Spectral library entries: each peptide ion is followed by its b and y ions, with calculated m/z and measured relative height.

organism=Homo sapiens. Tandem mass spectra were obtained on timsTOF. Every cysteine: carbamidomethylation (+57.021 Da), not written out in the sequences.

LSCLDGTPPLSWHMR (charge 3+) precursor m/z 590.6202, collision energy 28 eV
306.159=57 "y2";
358.668=85 "y5 2+";
443.218=46 "y3";
512.263=100 "y8 2+";
591.298=71 "y10 2+";
629.298=44 "y4";
648.811=91 "y11 2+";
716.330=47 "y5";
785.369=59 "y13 2+";
829.414=31 "y6";
926.466=74 "y7";
1023.519=39 "y8";
1124.567=35 "y9"

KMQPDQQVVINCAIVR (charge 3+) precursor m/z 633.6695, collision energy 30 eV
260.143=24 "b2";
274.187=36 "y2";
364.673=38 "b6 2+";
387.271=28 "y3";
388.201=54 "b3";
423.237=25 "y7 2+";
428.703=27 "b7 2+";
458.309=30 "y4";
472.771=35 "y8 2+";
478.237=30 "b8 2+";
527.771=23 "b9 2+";
584.313=33 "b10 2+";
600.281=43 "b5";
618.339=50 "y5";
728.340=24 "b6";
732.382=76 "y6";
813.411=47 "b14 2+";
845.466=86 "y7";
856.398=51 "b7";
944.535=100 "y8";
955.467=47 "b8";
1043.603=27 "y9";
1054.535=37 "b9";
1167.619=9 "b10"

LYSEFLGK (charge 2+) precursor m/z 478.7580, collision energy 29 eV
277.155=21 "b2";
317.218=18 "y3";
364.187=13 "b3";
464.287=20 "y4";
593.329=21 "y5";
640.298=9 "b5";
680.361=100 "y6";
753.382=15 "b6";
843.425=76 "y7"